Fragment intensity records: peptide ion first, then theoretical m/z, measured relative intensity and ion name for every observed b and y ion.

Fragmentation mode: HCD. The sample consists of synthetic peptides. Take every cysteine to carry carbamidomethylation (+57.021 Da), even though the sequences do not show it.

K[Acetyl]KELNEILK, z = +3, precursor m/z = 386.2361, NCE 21
147.113 53 y1
187.144 4 y3^2
214.629 4 b3^2
251.665 2 y4^2
260.197 79 y2
271.171 7 b4^2
299.208 11 b2
308.687 11 y5^2
328.192 31 b5^2
365.229 12 y6^2
373.281 72 y3
392.714 43 b6^2
428.250 39 b3
449.256 10 b7^2
493.798 16 y8^2
502.324 100 y4
505.798 1 b8^2
541.334 35 b4
616.366 44 y5
655.377 16 b5
729.451 1 y6
784.420 35 b6
897.504 13 b7

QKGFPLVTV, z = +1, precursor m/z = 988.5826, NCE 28
219.134 2 y2
257.161 3 b2
314.182 4 b3
318.202 8 y3
461.251 21 b4
528.339 100 y5
558.303 2 b5
671.388 11 b6
675.408 10 y6
732.429 6 y7
770.456 44 b7
860.524 8 y8
871.504 15 b8

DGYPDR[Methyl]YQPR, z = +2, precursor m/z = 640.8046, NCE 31
175.119 3 y1
272.172 4 y2
336.119 2 b3
367.209 23 y5^2
400.230 1 y3
473.249 3 y7^2
554.780 1 y8^2
563.294 4 y4
583.291 100 y9^2
1009.437 6 b8
1106.490 1 b9